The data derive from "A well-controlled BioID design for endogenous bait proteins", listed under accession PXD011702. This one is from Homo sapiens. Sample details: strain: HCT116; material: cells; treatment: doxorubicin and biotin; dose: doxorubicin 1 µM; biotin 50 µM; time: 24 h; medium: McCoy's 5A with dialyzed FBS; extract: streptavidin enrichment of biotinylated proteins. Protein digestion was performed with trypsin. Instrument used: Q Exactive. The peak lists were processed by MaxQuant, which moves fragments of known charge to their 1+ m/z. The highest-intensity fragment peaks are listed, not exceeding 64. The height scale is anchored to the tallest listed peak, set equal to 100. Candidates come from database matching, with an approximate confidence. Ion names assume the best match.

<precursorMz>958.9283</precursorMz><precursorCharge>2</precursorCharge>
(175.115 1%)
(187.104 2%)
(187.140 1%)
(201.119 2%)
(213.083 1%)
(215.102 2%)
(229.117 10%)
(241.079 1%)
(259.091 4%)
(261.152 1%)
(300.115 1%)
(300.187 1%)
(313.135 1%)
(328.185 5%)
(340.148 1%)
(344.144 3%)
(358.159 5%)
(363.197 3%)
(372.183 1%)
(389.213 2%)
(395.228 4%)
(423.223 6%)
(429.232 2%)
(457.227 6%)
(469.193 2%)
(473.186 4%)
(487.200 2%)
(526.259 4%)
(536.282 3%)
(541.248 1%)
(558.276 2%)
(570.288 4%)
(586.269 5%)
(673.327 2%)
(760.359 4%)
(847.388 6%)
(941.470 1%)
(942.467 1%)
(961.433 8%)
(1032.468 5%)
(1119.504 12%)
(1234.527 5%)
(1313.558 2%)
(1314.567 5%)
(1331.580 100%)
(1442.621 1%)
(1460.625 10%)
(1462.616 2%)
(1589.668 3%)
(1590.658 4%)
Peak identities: 175.115 y1; 363.197 y3; 526.259 y4; 673.327 y5; 760.359 y6; 847.388 y7; 961.433 y8; 1032.468 y9; 1119.504 y10; 1234.527 y11; 1331.580 y12; 1460.625 y13; 1589.668 y14; 229.117 b2; 328.185 b3; 457.227 b4; 586.269 b5; 1313.558 y12-H2O; 1442.621 y13-H2O; 201.119 a2; 300.187 a3; 429.232 a4; 558.276 a5; 215.102 internal DV; 241.079 internal EE-H2O; 259.091 internal EE; 340.148 internal VEE-H2O; 344.144 internal DVE; 358.159 internal VEE; 473.186 internal DVEE; 1590.658 y14 isotope
Potential peptides:
- LDVEEPDSANSSFYSTR (99%)
Modifications: none; Elemental formula: C81H121N21O33; Explained intensity: 84%; Backbone bonds with an ion: 14 of 16; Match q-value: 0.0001; Protein: Nuclear mitotic apparatus protein 1 (NUMA1, Q14980); Residues whose order the peaks leave open: L1-D2, S15-T16